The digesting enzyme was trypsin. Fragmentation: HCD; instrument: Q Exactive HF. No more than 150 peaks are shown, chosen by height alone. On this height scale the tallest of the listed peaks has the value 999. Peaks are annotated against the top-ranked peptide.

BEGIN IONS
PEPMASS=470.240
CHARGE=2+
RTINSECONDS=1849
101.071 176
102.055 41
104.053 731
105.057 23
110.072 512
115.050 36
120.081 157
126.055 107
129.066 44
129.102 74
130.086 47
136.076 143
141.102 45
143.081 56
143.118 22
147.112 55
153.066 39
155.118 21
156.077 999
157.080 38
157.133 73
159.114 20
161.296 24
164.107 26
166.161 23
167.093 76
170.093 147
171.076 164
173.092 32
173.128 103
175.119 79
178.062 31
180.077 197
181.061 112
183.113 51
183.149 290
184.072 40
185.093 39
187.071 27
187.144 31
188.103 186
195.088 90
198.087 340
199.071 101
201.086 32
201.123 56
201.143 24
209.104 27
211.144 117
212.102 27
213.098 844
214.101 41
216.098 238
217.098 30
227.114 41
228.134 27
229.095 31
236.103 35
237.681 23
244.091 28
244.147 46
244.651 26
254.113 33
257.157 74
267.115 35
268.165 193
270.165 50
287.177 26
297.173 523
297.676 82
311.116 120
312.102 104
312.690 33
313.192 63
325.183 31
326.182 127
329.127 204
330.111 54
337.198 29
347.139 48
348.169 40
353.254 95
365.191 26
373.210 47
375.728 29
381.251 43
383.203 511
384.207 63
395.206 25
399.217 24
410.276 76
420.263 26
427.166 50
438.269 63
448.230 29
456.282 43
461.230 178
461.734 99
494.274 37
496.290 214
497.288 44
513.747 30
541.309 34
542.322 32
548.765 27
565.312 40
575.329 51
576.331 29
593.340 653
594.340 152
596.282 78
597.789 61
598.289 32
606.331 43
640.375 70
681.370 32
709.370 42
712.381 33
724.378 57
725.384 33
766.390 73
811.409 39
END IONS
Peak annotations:
- y1+, 156.077
- y2+, 213.098
- y3+, 326.182
- y4+, 383.203
- y5+, 496.290
- y6+, 593.340
- y6++, 297.173
- y7+, 724.378
- y8+, 811.409
- b2+, 216.098
- b3+, 347.139
- y2-H2O+, 195.088
- y4-H2O+, 365.191
- b2-H2O+, 198.087
- b2-NH3+, 199.071
- b3-H2O+, 329.127
- b3-NH3+, 330.111
- b4-NH3+, 427.166
- b6-H2O+, 596.282
- b7-H2O+, 709.370
- b8-H2O+, 766.390
- a1+, 101.071
- a2+, 188.103
- precursor-H2O++, 461.230
- internal PL-CO, 183.149
- internal PL, 211.144
- internal GLG, 228.134
- internal PLG, 268.165
- internal PLGL, 381.251
- internal PLGLG, 438.269
- imm. M, 104.053
- imm. H, 110.072
- imm. M 13C, 105.057
- y1+ 13C, 157.080
- y2+ 13C, 214.101
- y6++ 13C, 297.676
- y4+ 13C, 384.207
- precursor-H2O++ 13C, 461.734
- y5+ 13C, 497.288
- y6+ 13C, 594.340
- y7+ 13C, 725.384
Peptide call: QSMPLGLGH
Confidence in the match: confident, 99%
Modifications: none | Formula: C40H66N12O12S | Share of listed intensity explained: 67% | Cleavages seen: 8 of 8 | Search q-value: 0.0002 | Observed mass: 938.465 Da | Cleavage: one end was not made by the enzyme | Residues whose order the peaks leave open: none